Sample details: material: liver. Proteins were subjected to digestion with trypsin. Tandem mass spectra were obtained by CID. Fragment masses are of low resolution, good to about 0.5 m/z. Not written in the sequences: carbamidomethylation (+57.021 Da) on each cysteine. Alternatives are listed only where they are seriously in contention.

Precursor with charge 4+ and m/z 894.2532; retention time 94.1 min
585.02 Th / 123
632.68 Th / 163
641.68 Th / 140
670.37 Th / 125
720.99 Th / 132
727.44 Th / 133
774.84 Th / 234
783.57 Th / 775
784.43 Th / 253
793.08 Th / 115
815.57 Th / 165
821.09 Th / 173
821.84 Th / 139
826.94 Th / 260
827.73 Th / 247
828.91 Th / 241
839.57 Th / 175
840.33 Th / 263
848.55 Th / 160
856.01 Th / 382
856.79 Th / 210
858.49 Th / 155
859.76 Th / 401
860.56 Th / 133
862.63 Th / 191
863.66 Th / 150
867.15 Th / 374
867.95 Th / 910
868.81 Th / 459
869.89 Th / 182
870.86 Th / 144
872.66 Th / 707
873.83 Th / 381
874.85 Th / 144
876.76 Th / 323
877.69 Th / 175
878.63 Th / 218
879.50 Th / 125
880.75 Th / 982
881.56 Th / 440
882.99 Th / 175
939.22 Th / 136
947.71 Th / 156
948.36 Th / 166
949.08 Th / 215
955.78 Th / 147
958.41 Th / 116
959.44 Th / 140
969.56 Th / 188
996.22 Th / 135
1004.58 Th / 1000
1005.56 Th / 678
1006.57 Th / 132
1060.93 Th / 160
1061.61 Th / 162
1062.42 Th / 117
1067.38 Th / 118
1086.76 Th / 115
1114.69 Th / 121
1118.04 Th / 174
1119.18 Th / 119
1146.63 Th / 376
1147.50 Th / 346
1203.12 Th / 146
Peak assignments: 1061.61: y18(2+); 585.02: b12(2+); 641.68: b13(2+); 783.57: b16(2+)
Likeliest peptide: GKLPPGPTPLPIIGNILQIDVKDICQSFTNLSK
Estimated probability: 90%
Modifications: only the fixed ones
Monoisotopic mass: 3572.9640 Da
Mass error: +5.5 ppm
Matched intensity: 7%
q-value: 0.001